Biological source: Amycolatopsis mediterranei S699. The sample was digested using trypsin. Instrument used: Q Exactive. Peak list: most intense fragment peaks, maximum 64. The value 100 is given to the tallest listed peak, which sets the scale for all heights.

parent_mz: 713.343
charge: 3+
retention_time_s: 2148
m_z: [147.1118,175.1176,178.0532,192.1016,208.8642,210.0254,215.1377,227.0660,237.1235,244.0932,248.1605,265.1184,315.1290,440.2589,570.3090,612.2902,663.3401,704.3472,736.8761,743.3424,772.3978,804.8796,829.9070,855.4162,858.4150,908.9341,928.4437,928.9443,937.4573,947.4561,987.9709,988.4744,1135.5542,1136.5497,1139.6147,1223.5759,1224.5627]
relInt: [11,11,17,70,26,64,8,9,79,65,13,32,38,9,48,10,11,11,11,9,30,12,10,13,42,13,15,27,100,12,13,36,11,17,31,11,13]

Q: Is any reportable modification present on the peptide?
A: Nope.

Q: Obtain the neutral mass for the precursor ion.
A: (m/z − 1.00728) × 3 = 2137.007 Da.

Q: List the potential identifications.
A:
1. YTGTGDAFADHRIDEQITK [almost certain, 99%]

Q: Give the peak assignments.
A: y1 (147.1118), int IT (215.1377), a2 (237.1235), int GDA (244.0932), y2 (248.1605), b2 (265.1184), y9 2+ (570.3090), y11 2+ (663.3401), y12 2+ (736.8761), y13 2+ (772.3978), y14 2+ (829.9070), y15 2+ (858.4150), y16 2+ (908.9341), y17-H2O 2+ (928.4437), y17-NH3 2+ (928.9443), y17 2+ (937.4573), y18 2+ (987.9709), y9 (1139.6147)

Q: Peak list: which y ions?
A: y1, y2, y9, y11, y12, y13, y14, y15, y16, y17 and y18.

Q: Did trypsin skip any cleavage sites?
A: The enzyme failed to cut after R12, giving a count of 1.